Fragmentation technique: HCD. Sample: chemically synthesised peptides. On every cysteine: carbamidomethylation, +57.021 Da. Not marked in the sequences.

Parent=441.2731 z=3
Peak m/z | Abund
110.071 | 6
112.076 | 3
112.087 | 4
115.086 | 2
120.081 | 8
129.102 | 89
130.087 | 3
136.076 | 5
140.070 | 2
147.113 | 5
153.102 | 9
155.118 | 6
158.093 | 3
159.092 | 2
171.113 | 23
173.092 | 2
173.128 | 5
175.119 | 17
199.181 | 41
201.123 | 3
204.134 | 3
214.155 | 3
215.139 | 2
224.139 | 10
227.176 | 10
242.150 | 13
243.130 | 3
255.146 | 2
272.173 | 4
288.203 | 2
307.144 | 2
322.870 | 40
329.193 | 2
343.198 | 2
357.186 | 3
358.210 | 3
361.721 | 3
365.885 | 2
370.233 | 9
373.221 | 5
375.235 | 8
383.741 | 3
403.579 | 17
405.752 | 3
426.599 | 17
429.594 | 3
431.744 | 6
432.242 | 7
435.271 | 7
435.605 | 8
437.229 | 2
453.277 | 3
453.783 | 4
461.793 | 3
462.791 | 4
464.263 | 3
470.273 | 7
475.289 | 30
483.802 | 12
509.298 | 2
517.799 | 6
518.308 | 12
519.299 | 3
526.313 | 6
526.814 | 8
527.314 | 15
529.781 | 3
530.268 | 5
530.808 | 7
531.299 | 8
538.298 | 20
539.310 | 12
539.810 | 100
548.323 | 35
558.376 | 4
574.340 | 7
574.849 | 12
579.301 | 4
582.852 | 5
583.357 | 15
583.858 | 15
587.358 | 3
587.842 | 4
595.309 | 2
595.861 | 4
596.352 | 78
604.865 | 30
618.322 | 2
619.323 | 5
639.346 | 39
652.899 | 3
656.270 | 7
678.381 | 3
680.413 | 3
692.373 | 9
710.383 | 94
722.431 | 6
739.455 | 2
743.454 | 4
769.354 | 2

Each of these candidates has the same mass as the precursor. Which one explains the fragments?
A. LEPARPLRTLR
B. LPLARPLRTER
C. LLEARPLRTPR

C, namely LLEARPLRTPR. b and y ions matched to peaks: 6 for A, 3 for B and 11 for C.

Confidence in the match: 99%
Annotated peaks: 112.09 [immonium R-17], 158.09 [y(1)-17], 175.12 [y(1)], 199.18 [a(2)], 227.18 [b(2)], 255.15 [y(2)-17], 272.17 [y(2)], 322.87 [y(8)^3], 357.19 [int(EAR)], 361.72 [y(6)-17^2], 365.89 [y(9)^3], 370.23 [y(6)^2], 373.22 [y(3)], 403.58 [y(10)^3], 435.27 [precursor-18^3], 435.61 [precursor-18^3 13C], 470.27 [int(LEAR)], 475.29 [y(8)-17^2], 483.80 [y(8)^2], 539.81 [y(9)-17^2], 548.32 [y(9)^2], 583.36 [b(5)], 595.86 [y(10)-18^2], 596.35 [y(10)-17^2], 604.87 [y(10)^2], 680.41 [b(6)], 722.43 [y(6)-17], 739.46 [y(6)]